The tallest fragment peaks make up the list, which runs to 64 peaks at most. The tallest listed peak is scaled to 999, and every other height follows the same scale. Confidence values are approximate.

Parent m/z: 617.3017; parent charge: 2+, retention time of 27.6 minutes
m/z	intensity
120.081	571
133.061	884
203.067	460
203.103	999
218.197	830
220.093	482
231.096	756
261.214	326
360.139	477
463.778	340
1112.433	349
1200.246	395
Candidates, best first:
1) TEELNKEVASN [high, 90%]
Mods: none; Precursor mass error: +0.3 ppm; Bonds covered: 4 of 10; Source protein: Keratin, type I cytoskeletal 16 (KRT16, P08779); Stretches of unproven order: T1-E2, L4-A9
Peak identities:
133.061 y1
220.093 y2
231.096 b2
360.139 b3
203.067 y2-NH3
203.103 a2

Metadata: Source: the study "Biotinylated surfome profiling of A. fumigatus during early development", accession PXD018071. Sampled organism(s): Aspergillus fumigatus CEA10. Experimental condition: strain: CEA10; extract: SDS buffer extract. The sample was digested using trypsin. Instrument used: Q Exactive HF.